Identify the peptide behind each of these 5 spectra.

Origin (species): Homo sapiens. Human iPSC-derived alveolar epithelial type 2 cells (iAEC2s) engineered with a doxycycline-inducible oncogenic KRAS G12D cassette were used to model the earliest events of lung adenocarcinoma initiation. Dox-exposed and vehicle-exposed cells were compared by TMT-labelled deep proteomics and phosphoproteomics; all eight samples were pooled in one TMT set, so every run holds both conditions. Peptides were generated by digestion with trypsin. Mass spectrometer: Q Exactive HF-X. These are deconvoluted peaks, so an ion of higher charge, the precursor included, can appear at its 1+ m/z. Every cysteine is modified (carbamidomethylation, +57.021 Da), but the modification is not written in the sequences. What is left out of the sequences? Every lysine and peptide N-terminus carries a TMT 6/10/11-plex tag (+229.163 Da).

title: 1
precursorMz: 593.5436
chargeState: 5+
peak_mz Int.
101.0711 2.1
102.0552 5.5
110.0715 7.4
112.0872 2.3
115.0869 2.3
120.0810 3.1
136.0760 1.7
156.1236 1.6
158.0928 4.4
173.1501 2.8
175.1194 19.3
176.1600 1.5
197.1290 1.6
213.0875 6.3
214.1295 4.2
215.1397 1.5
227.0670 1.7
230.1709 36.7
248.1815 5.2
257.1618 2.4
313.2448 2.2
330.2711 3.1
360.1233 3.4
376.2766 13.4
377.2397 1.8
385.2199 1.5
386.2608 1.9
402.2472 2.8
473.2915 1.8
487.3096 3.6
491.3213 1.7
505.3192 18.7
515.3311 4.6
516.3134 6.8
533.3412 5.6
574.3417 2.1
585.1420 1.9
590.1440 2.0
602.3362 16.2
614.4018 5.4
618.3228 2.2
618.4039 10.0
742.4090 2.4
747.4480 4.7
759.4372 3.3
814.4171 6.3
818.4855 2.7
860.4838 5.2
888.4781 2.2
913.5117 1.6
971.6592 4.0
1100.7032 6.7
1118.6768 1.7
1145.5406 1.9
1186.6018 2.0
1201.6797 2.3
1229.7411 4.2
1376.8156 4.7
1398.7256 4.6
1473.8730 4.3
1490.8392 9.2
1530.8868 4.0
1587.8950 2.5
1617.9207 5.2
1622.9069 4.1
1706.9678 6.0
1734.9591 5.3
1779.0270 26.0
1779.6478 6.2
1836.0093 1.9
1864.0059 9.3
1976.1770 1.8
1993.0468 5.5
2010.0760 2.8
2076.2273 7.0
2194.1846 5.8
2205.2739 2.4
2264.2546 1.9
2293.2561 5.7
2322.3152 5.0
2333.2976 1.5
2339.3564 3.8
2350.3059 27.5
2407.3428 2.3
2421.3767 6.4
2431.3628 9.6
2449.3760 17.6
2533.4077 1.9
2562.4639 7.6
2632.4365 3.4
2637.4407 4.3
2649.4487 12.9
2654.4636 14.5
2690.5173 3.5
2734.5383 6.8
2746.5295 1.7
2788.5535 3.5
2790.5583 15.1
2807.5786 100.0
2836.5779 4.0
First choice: FRPEETKSGPFEEKVIQVR, 0.99
Chemical formula: C126[13C]12H222N31[15N]3O37; Bonds covered: 16 of 18; From protein: Large ribosomal subunit protein uL2m (MRPL2, Q5T653); Position in protein: 112-130
Annotated peaks: 101.0711 (immonium Q); 102.0552 (immonium E); 112.0872 (immonium R-NH3); 120.0810 (immonium F); 158.0928 (y1-NH3); 175.1194 (y1); 230.1709 (tag ion); 257.1618 (y2-NH3); 377.2397 (b1); 385.2199 (y3-NH3); 402.2472 (y3); 515.3311 (y4); 516.3134 (b2-NH3); 533.3412 (b2); 590.1440 (precursor-NH3(5+)); 614.4018 (y5); 742.4090 (b4-NH3); 759.4372 (b4); 860.4838 (a5); 888.4781 (b5); 971.6592 (y6); 1100.7032 (y7); 1229.7411 (y8); 1376.8156 (y9); 1473.8730 (y10); 1490.8392 (b9); 1530.8868 (y11); 1587.8950 (b10); 1617.9207 (y12); 1706.9678 (a11); 1734.9591 (b11); 1836.0093 (a12); 1864.0059 (b12); 1993.0468 (b13); 2076.2273 (y14); 2205.2739 (y15); 2322.3152 (a14); 2333.2976 (b14-NH3); 2350.3059 (b14); 2421.3767 (a15); 2431.3628 (y17); 2449.3760 (b15); 2562.4639 (b16); 2690.5173 (b17)

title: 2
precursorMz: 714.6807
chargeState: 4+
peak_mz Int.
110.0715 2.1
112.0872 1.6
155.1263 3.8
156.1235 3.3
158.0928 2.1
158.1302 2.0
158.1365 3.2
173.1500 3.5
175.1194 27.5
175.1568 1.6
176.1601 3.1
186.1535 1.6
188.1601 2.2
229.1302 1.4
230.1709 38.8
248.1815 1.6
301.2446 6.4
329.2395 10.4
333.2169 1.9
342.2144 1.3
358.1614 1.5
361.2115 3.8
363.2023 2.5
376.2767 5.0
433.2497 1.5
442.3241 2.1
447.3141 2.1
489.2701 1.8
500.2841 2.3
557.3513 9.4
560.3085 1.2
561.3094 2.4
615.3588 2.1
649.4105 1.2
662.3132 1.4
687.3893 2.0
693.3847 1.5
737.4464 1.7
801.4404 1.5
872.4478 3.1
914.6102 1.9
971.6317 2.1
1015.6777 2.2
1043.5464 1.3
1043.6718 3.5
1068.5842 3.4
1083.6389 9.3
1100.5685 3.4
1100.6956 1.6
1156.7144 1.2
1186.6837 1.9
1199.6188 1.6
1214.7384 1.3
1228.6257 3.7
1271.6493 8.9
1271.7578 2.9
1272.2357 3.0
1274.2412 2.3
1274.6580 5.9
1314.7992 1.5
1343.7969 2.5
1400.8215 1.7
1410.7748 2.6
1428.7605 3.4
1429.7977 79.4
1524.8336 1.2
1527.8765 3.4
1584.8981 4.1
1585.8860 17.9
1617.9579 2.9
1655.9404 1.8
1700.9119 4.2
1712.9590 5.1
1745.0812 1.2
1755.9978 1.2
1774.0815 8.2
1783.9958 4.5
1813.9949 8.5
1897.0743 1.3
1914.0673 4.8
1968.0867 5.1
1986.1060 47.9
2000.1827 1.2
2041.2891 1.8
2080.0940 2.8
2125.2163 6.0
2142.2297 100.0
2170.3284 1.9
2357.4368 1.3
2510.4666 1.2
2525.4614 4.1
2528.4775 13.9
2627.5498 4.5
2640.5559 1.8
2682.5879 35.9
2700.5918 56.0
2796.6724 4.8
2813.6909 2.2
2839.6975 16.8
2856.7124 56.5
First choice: VTQEEIKKEPEKPIDR, 0.90
Chemical formula: C116[13C]16H223N27[15N]4O37; Bonds covered: 5 of 15; From protein: Histone deacetylase complex subunit SAP18 (SAP18, O00422); Position in protein: 7-22
Annotated peaks: 112.0872 (immonium R-NH3); 158.0928 (y1-NH3); 175.1194 (y1); 230.1709 (tag ion); 301.2446 (a1); 329.2395 (b1); 500.2841 (y4); 687.3893 (b4); 1083.6389 (y7); 2510.4666 (y15-NH3)

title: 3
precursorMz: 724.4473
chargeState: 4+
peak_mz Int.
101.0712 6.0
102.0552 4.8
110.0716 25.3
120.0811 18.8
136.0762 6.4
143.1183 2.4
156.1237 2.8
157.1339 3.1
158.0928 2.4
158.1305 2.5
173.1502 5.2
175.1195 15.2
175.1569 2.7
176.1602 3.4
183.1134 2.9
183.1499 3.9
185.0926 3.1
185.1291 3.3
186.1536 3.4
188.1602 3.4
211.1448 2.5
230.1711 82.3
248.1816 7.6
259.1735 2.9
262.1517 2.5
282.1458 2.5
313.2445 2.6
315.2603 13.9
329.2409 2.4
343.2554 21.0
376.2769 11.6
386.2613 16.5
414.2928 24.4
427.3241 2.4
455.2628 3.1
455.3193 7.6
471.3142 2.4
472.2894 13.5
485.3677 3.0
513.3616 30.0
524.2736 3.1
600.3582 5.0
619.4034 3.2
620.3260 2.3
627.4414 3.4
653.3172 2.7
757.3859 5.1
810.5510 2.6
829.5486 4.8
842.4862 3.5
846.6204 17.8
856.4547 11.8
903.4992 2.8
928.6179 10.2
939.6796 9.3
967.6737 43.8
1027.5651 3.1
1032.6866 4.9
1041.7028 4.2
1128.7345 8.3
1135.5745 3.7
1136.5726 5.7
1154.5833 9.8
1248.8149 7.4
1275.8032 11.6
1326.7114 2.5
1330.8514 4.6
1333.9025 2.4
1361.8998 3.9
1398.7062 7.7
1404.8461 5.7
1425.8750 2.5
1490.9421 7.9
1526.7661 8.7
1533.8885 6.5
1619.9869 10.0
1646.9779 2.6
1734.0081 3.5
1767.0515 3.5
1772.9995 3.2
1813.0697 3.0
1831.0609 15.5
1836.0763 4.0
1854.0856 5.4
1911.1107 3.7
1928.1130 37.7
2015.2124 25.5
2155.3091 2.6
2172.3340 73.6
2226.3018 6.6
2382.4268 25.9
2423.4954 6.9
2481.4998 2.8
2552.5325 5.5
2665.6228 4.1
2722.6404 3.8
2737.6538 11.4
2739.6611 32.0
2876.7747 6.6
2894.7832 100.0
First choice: IAVPKPPSIEEFSIVKPISR, 0.99
Chemical formula: C127[13C]12H231N28[15N]3O34; Bonds covered: 17 of 19; From protein: Serine/threonine-protein kinase greatwall (MASTL, Q96GX5); Position in protein: 24-43
Annotated peaks: 102.0552 (immonium E); 120.0811 (immonium F); 158.0928 (y1-NH3); 175.1195 (y1); 230.1711 (tag ion); 262.1517 (y2); 282.1458 (internal PPS); 315.2603 (a1); 343.2554 (b1); 414.2928 (b2); 455.2628 (y4-NH3); 472.2894 (y4); 485.3677 (a3); 513.3616 (b3); 524.2736 (internal PPSIE); 653.3172 (internal PPSIEE); 829.5486 (y5); 928.6179 (y6); 939.6796 (a5); 967.6737 (b5); 1041.7028 (y7); 1128.7345 (y8); 1248.8149 (b8); 1275.8032 (y9); 1333.9025 (a9); 1361.8998 (b9); 1404.8461 (y10); 1490.9421 (b10); 1533.8885 (y11); 1619.9869 (b11); 1646.9779 (y12); 1734.0081 (y13); 1767.0515 (b12); 1831.0609 (y14); 1836.0763 (b13-H2O); 1854.0856 (b13); 1928.1130 (y15); 2382.4268 (y17); 2423.4954 (b16); 2481.4998 (y18); 2552.5325 (y19); 2894.7832 (precursor)

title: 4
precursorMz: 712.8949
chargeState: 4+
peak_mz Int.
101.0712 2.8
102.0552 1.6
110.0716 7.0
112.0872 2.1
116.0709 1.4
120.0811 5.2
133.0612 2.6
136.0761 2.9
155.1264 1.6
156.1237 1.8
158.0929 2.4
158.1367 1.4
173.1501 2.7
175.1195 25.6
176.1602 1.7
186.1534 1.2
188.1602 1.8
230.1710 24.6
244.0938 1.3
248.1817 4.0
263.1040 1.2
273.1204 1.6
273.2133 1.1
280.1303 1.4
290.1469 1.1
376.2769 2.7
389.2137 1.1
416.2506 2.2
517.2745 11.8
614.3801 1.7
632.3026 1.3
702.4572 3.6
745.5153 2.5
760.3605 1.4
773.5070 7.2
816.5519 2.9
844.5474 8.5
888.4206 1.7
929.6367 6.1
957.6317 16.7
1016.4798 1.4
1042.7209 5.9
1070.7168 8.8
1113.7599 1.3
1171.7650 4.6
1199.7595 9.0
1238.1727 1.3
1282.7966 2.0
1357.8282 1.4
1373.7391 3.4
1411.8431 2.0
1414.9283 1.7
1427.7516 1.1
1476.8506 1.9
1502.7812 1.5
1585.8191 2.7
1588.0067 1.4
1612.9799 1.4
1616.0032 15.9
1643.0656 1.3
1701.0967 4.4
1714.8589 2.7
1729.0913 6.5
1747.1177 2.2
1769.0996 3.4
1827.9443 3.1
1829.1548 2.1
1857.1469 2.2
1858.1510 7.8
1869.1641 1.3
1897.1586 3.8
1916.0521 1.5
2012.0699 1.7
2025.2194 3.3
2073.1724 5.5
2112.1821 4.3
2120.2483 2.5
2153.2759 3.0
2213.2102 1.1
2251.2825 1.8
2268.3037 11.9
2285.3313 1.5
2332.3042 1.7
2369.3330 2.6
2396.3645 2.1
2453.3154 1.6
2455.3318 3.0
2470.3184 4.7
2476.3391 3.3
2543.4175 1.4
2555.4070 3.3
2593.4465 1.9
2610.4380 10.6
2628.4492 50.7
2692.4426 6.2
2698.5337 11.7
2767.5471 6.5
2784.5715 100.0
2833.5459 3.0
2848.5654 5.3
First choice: WKALIEM[+15.9949]EKQQQDQVDR, 0.99
Chemical formula: C116[13C]12H209N30[15N]3O37S; Bonds covered: 16 of 16; From protein: Non-POU domain-containing octamer-binding protein (NONO, Q15233); Position in protein: 271-287
Annotated peaks: 101.0712 (immonium Q); 102.0552 (immonium E); 112.0872 (immonium R-NH3); 158.0929 (y1-NH3); 175.1195 (y1); 230.1710 (tag ion); 273.1204 (y2-NH3); 290.1469 (y2); 389.2137 (y3); 416.2506 (b1); 517.2745 (y4); 614.3801 (internal KQQ); 632.3026 (y5); 745.5153 (a2); 760.3605 (y6); 773.5070 (b2); 816.5519 (a3); 844.5474 (b3); 888.4206 (y7); 929.6367 (a4); 957.6317 (b4); 1016.4798 (y8); 1042.7209 (a5); 1070.7168 (b5); 1171.7650 (a6); 1199.7595 (b6); 1282.7966 (b7-CH4SO); 1373.7391 (y9); 1411.8431 (b8-CH4SO); 1502.7812 (y10); 1585.8191 (y11-CH4SO); 1714.8589 (y12-CH4SO); 1769.0996 (b9-CH4SO); 1827.9443 (y13-CH4SO); 1897.1586 (b10-CH4SO); 2012.0699 (y15-CH4SO); 2025.2194 (b11-CH4SO); 2153.2759 (b12-CH4SO); 2268.3037 (b13-CH4SO); 2332.3042 (b13); 2369.3330 (y16-CH4SO); 2396.3645 (b14-CH4SO); 2848.5654 (precursor)

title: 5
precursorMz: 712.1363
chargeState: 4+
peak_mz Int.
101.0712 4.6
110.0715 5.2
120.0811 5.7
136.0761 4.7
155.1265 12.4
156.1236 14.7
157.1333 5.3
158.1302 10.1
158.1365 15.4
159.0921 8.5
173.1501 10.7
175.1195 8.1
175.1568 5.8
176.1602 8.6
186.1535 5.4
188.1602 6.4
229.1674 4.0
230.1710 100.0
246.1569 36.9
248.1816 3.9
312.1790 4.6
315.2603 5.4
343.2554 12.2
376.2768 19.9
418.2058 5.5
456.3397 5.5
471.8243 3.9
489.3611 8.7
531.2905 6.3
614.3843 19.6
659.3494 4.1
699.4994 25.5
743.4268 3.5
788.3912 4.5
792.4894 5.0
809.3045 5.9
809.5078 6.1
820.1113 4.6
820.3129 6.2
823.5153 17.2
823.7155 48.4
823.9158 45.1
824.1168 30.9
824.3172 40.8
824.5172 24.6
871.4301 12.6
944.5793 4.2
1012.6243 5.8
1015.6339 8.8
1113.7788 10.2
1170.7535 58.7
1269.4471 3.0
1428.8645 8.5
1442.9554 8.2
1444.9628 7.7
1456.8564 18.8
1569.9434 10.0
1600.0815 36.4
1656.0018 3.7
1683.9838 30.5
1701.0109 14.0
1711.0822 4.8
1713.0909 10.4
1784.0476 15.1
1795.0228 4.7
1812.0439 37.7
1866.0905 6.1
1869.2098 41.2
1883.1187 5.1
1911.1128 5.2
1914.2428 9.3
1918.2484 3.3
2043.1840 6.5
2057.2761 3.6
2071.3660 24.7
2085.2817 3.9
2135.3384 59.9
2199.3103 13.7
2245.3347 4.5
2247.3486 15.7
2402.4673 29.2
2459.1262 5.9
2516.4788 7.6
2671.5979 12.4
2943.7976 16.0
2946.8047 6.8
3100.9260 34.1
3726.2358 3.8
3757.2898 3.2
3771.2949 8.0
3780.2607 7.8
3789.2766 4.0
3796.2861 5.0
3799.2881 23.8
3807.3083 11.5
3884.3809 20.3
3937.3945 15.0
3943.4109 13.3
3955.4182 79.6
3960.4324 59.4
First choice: RIDEINKELNQVM[+15.9949]EQLGDAR, 0.90
Chemical formula: C114[13C]8H207N33[15N]2O40S; Bonds covered: 13 of 19; From protein: Structural maintenance of chromosomes protein 1A (SMC1A, Q14683); Position in protein: 469-488
Annotated peaks: 101.0712 (immonium Q); 175.1195 (y1); 230.1710 (tag ion); 246.1569 (y2); 418.2058 (y4); 531.2905 (y5); 614.3843 (b3); 659.3494 (y6); 743.4268 (b4); 788.3912 (y7); 871.4301 (y8-CH4SO); 1428.8645 (a8); 1456.8564 (b8); 1569.9434 (b9); 1683.9838 (b10); 1784.0476 (a11); 1795.0228 (b11-NH3); 1812.0439 (b11); 1883.1187 (a12); 1911.1128 (b12)